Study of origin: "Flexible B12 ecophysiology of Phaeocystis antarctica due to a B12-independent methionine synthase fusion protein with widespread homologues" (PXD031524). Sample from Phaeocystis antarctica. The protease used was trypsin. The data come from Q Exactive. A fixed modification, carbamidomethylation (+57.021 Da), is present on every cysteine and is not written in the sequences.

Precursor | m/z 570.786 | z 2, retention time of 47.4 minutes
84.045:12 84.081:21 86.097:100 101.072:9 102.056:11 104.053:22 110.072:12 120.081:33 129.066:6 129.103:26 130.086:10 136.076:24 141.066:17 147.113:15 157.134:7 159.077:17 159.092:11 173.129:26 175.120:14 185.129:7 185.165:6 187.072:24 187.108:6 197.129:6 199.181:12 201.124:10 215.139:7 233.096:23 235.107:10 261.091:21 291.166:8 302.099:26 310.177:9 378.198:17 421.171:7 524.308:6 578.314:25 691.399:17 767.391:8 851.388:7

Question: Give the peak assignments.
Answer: 147.113 y1; 310.177 y2; 524.308 y4; 767.391 y7; 261.091 b2; 129.103 y1-H2O; 130.086 y1-NH3; 233.096 a2; 84.045 E-H2O immonium; 84.081 K-NH3 immonium; 86.097 L/I immonium; 102.056 E immonium; 104.053 M immonium; 136.076 Y immonium

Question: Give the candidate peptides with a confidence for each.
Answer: MEIAGDTLYK (0.95)
Apparently also in the isolation window: ADDFISISGSK (2+, m/z 570.28): 187.072 b2; 291.166 y3; 302.099 b3; 378.198 y4; 578.314 y6; 691.399 y7